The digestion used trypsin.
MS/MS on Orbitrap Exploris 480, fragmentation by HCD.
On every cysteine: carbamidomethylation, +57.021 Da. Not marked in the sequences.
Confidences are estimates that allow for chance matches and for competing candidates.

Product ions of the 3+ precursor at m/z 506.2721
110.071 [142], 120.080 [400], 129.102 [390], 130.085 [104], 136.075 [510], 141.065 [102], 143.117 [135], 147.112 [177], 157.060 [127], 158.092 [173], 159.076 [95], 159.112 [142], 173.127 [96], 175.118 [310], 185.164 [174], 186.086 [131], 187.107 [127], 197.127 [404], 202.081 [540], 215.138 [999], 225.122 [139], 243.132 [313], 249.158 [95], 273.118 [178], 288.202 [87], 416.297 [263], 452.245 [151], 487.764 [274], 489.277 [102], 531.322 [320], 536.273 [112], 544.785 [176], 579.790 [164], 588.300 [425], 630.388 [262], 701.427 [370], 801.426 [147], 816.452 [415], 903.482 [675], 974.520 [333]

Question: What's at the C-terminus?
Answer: The residue is arginine (R).

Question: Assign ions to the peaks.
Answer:
141.065  internal AS-H2O
158.092  y1-NH3
159.076  internal AS
159.112  internal VS-CO
175.118  y1
186.086  internal NA
187.107  internal VS
202.081  internal SN
215.138  a2
225.122  b2-H2O
243.132  b2
273.118  internal SNA
288.202  y2
416.297  y3
452.245  y8²⁺
487.764  y9²⁺
531.322  y4
536.273  y10-NH3²⁺
544.785  y10²⁺
579.790  y11-NH3²⁺
588.300  y11²⁺
630.388  y5
701.427  y6
816.452  y7
903.482  y8
974.520  y9

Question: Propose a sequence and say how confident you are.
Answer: ELVSNASDAVDKLR
Conf.: 99%

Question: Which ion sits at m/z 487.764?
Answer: The ion at m/z 487.764 is y9²⁺, corresponding to the last 9 residues (ASDAVDKLR), charge 2+.

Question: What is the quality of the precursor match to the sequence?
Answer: The computed m/z is 506.2704; the error is therefore +3.4 ppm.

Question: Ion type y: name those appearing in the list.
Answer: y1, y2, y3, y4, y5, y6, y7, y8, y9, y10 and y11.

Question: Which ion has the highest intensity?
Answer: m/z 215.138 is identified as a2, representing the first 2 residues (EL), charge 1+, minus CO.